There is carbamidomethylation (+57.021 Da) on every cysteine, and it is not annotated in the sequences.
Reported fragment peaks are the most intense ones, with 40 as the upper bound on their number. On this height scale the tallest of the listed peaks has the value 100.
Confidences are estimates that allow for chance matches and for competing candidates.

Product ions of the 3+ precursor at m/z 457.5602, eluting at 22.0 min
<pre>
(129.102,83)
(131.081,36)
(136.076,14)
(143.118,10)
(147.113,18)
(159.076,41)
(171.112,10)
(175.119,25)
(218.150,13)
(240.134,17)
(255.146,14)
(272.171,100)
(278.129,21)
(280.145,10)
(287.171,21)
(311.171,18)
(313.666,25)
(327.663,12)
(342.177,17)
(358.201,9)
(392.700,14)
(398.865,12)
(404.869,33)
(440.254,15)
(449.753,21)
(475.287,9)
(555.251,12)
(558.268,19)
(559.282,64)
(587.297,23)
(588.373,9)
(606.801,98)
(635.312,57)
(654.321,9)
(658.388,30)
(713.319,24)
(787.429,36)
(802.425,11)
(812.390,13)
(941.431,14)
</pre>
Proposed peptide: TGPGRDEVTGEPR [99%]
Mods: none
Theoretical neutral mass: 1369.6586 Da
Explained intensity: 52%
Protein: Methyltransferase (AXG93_3756s1280, A0A176VGX0)
Location: 528-540
Stretches of unproven order: P3-E7, T9-E11
Explained peaks: 131.081 = a(2), 159.076 = b(2), 175.119 = y(1), 255.146 = y(2)-NH3, 272.171 = y(2), 280.145 = y(5)^2, 404.869 = y(11)^3, 555.251 = int PGRDE, 559.282 = y(5), 606.801 = y(11)^2, 635.312 = y(12)^2, 654.321 = int PGRDEV, 713.319 = b(7), 812.390 = b(8)

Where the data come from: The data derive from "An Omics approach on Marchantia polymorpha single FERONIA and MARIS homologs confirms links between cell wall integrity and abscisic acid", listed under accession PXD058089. Sample: Marchantia polymorpha. The proteins underwent trypsin digestion. Instrument: Q Exactive Plus, HCD.